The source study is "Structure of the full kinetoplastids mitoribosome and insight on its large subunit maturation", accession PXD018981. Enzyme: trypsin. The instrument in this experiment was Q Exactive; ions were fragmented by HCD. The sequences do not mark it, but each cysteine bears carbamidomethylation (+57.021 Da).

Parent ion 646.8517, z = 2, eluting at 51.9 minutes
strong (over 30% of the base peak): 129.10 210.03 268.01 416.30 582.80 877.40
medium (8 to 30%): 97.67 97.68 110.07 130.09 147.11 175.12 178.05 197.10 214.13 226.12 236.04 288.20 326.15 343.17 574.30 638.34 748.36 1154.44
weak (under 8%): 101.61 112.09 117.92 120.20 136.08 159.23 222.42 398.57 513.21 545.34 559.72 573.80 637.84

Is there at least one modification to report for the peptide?
No, nothing to report.

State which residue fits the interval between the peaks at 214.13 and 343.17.
The gap is 129.04, which matches glutamate (E), residue mass 129.04.

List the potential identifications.
GREYIEELRK, 99%

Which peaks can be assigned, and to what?
immonium R-NH3 = 112.09 | y1-H2O = 129.10 | y1-NH3 = 130.09 | immonium Y = 136.08 | y1 = 147.11 | b2-NH3 = 197.10 | b2 = 214.13 | b3-NH3 = 326.15 | b3 = 343.17 | y3 = 416.30 | y4 = 545.34 | b9++ = 573.80 | b9++ M+1 = 574.30 | prec-NH3++ = 638.34 | b6 = 748.36 | b7 = 877.40

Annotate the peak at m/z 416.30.
You are looking at y3 at m/z 416.30, which corresponds to the last 3 residues (LRK), charge 1+.

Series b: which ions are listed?
b2, b3, b6, b7 and b9.

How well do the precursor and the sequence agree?
The expected m/z is 646.8515, making the error +0.3 ppm.

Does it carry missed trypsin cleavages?
Cleavage was missed after R2 and R9, for a total of 2.